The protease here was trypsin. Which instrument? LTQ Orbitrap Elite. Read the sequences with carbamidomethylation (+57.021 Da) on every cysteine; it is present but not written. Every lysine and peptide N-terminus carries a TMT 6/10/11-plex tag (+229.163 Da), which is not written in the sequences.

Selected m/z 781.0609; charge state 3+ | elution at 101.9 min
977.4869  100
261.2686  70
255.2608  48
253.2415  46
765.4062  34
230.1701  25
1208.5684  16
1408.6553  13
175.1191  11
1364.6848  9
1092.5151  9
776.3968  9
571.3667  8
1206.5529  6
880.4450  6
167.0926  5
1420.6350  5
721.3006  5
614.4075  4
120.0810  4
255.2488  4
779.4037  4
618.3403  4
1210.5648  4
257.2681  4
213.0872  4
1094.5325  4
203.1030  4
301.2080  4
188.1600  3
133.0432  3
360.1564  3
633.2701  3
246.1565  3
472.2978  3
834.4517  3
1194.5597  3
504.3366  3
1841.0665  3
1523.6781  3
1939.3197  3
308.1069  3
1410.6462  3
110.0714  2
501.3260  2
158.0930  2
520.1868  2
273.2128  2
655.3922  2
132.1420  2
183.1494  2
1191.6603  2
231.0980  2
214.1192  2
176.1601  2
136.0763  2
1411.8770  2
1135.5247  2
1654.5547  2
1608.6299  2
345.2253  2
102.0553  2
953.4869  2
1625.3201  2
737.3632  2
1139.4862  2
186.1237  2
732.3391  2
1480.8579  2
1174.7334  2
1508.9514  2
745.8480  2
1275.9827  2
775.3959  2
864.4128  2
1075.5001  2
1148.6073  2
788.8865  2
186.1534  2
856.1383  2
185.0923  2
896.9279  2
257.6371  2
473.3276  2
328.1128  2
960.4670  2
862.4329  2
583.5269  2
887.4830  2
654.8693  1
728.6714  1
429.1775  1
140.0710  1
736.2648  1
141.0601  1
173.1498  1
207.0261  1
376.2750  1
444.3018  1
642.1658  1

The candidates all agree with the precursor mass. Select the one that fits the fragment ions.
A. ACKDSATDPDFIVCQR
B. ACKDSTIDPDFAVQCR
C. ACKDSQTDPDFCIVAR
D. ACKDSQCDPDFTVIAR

It is C, ACKDSQTDPDFCIVAR.

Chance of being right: 0.99
Peak labels:
| m/z | ion |
|---|---|
| 120.0810 | immonium F |
| 133.0432 | immonium C(cam) |
| 158.0930 | y1-NH3 |
| 175.1191 | y1 |
| 230.1701 | whole tag |
| 246.1565 | y2 |
| 273.2128 | a1 |
| 301.2080 | b1 |
| 328.1128 | int. DPD |
| 345.2253 | y3 |
| 360.1564 | int. PDF |
| 520.1868 | int. PDFC |
| 618.3403 | y5 |
| 633.2701 | int. PDFCI |
| 732.3391 | int. PDFCIV |
| 765.4062 | y6 |
| 788.8865 | b10++ |
| 880.4450 | y7 |
| 960.4670 | y8-NH3 |
| 977.4869 | y8 |
| 1075.5001 | y9-NH3 |
| 1092.5151 | y9 |
| 1148.6073 | b6 |
| 1364.6848 | b8 |
| 1408.6553 | y12 |
| 1523.6781 | y13 |